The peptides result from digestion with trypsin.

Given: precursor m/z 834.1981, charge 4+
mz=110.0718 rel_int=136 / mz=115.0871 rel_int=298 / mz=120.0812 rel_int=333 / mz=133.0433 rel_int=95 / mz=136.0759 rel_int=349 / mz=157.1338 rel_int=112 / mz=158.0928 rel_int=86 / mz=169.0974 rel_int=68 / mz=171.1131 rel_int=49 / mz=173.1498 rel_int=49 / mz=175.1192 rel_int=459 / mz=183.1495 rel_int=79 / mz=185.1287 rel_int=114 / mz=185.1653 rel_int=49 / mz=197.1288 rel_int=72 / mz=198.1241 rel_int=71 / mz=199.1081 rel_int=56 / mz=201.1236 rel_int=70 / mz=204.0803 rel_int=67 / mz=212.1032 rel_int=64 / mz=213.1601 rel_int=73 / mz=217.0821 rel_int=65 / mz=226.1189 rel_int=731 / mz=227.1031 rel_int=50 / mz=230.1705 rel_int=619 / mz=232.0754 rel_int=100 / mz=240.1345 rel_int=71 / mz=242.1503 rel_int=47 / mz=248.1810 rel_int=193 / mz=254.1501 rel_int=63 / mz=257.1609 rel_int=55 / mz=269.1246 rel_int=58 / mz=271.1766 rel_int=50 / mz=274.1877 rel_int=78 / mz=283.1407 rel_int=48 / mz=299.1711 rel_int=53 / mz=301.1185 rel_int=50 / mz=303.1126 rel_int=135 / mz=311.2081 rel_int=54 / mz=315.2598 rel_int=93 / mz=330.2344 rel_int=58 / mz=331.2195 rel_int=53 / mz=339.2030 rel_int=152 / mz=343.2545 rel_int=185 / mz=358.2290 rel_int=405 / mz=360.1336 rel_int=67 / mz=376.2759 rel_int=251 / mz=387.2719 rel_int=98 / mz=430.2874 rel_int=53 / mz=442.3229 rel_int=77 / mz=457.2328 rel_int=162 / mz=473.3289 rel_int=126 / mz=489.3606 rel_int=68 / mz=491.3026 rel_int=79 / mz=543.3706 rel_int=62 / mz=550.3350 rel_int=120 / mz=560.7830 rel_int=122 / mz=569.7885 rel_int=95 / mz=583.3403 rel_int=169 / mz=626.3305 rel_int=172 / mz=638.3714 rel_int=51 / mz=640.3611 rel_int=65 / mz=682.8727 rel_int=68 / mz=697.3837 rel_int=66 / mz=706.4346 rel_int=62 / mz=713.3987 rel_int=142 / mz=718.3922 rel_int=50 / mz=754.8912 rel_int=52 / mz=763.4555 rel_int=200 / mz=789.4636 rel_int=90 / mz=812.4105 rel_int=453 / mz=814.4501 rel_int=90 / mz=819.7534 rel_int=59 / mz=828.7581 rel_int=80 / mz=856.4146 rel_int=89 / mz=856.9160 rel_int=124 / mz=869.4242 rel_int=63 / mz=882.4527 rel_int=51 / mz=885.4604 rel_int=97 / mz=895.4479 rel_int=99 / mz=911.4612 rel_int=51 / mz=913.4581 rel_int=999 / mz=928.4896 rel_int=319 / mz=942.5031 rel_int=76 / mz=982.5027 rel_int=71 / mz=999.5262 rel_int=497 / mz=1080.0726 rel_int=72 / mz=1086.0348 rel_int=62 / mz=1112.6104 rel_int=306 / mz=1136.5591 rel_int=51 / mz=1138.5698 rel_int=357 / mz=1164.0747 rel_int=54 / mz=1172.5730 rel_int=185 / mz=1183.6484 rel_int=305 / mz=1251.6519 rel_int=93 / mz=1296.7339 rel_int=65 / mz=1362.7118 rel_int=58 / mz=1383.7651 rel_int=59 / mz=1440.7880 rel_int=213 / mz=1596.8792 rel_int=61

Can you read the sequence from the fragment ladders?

The precursor ion at m/z 834.1981 carries charge 4+, so its neutral mass is 3332.763 Da.

y ions: C-terminus first, starting mass water plus a proton (19.018):
y1 175.1192: +156.1014 = R
y2 274.1877: +99.0685 = V
y3 387.2719: +113.0842 = L/I
y4 550.3350: +163.0631 = Y
y5 713.3987: +163.0637 = Y
y6 814.4501: +101.0514 = T
y7 928.4896: +114.0395 = N
y8 999.5262: +71.0366 = A
y9 1112.6104: +113.0842 = L/I
y10 1183.6484: +71.0380 = A
y11 1296.7339: +113.0855 = L/I
y12 1383.7651: +87.0312 = S
y13 1440.7880: +57.0229 = G
y(n) 1596.8792: +156.0912 = a gap (could be R, or G + V, in either order)
Taking the last y ion from MH+ leaves 1736.89 = residues left unassigned

We read the b series from the N-terminus, starting from a proton (1.007):
b1 358.2290: +357.2217 = Q with the terminal +229.16
b3 583.3403: +225.1113 = a gap (could be P + Q, in either order)
b4 640.3611: +57.0208 = G
b5 697.3837: +57.0226 = G
b6 812.4105: +115.0268 = D
b7 913.4581: +101.0476 = T
b9 1138.5698: +225.1117 = a gap (could be P + Q, in either order)
b10 1251.6519: +113.0821 = L/I

The complement of y 1596.8792 lies 486.25 from b 1251.6519: residues left unassigned

Together the steps give (tmt)-Q[225.1113]GGDT[225.1117]L[486.25][156.0912]GSLALANTYYLVR, with each open stretch written as its mass. Each L may be isoleucine.

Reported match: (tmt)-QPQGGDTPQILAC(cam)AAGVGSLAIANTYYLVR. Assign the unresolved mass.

The gap of 225.1113 is PQ, calculated 225.111.
The gap of 225.1117 is PQ, calculated 225.111.
The gap of 486.25 is LAC(cam)AA, calculated 486.226.
The gap of 156.0912 is GV, calculated 156.090.
The peptide's calculated mass is 3332.739 Da.

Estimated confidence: 99%
Marked peaks: 913.4581: b_7 | 226.1189: internal-PQ | 230.1705: cleaved tag | 999.5262: y_8 | 175.1192: y_1 | 812.4105: b_6 | 358.2290: b_1 | 1138.5698: b_9 | 136.0759: imm(Y) | 928.4896: y_7 | 1112.6104: y_9 | 1183.6484: y_10 | 1440.7880: y_13 | 583.3403: b_3 | 339.2030: internal-PQI | 713.3987: y_5 | 303.1126: internal-AC(cam)A | 550.3350: y_4 | 185.1287: internal-LA | 157.1338: internal-LA-28 | 232.0754: internal-AC(cam) | 895.4479: b_7-18 | 387.2719: y_3 | 885.4604: a_7 | 133.0433: imm(C(cam)) | 1251.6519: b_10 | 814.4501: y_6 | 158.0928: y_1-17 | 274.1877: y_2 | 213.1601: internal-LV | 982.5027: y_8-17 | 198.1241: internal-PQ-28 | 201.1236: internal-SL | 360.1336: internal-C(cam)AAG | 204.0803: internal-AC(cam)-28 | 697.3837: b_5 | 217.0821: internal-DT | 1296.7339: y_11 | 640.3611: b_4 | 1596.8792: y_15 | 1383.7651: y_12 | 330.2344: a_1 | 199.1081: internal-TP | 257.1609: y_2-17 | 299.1711: internal-IAN | 911.4612: y_7-17 | 171.1131: internal-TP-28 | 185.1653: internal-LV-28 | 283.1407: internal-PQG | 242.1503: internal-QI